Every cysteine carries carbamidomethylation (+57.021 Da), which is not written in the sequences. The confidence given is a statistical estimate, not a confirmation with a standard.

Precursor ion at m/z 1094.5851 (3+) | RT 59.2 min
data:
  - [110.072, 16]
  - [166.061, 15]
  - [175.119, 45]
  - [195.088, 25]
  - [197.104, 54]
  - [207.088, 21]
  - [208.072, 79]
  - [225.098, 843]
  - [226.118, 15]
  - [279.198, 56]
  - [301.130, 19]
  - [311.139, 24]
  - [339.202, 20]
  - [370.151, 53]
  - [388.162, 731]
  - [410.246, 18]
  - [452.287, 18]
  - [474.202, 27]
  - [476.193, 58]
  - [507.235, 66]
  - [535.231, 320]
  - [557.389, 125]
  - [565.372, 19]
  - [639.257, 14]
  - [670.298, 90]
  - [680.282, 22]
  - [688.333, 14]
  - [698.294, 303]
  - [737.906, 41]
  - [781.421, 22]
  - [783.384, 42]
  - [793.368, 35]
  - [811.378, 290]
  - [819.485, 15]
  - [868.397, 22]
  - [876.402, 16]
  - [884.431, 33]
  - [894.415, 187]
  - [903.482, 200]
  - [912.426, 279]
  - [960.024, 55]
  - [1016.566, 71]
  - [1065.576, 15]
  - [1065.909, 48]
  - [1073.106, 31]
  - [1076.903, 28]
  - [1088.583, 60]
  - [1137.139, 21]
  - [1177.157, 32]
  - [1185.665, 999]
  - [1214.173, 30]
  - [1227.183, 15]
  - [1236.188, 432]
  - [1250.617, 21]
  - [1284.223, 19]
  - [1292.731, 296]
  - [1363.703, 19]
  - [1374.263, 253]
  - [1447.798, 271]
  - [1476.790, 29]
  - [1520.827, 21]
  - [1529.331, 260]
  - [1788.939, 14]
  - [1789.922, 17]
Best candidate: SHYFYLTPQILLPFSPLTSQEFDLIRR
Posterior probability: 0.99
Other possibilities: -
Precursor mass error: +1.5 ppm
Precursor neutral mass: 3280.733 Da
Residues the ladder does not order: P13-F14, P16-E21, F22-D23, L24-R26
Explained peaks:
y1: 175.119
y4: 557.389
y4++: 279.198
y6: 819.485
y6++: 410.246
y12++: 737.906
y13++: 781.421
y15++: 903.482
y16++: 960.024
y17++: 1016.566
y18++: 1073.106
y19++: 1137.139
y20++: 1185.665
y21++: 1236.188
y22++: 1292.731
y23++: 1374.263
y24++: 1447.798
y25++: 1529.331
y26+++: 1065.576
b2: 225.098
b3: 388.162
b4: 535.231
b5: 698.294
b6: 811.378
b7: 912.426
b10: 1250.617
b11: 1363.703
b12: 1476.790
y15-NH3: 1788.939
y20-NH3++: 1177.157
y21-H2O++: 1227.183
y22-NH3++: 1284.223
y25-NH3++: 1520.827
b2-H2O: 207.088
b3-H2O: 370.151
b5-H2O: 680.282
b6-H2O: 793.368
b7-H2O: 894.415
b15-H2O: 1789.922
a2: 197.104
a4: 507.235
a5: 670.298
a6: 783.384
a7: 884.431
precursor-H2O+++: 1088.583
int PQ: 226.118
int HY: 301.130
int YF: 311.139
int PQI: 339.202
int PQIL: 452.287
int YFY: 474.202
int PQILL: 565.372
Imm-H: 110.072
y26+++ M+1: 1065.909

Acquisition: Ions fragmented via HCD. These are synthetic peptides, not a digest.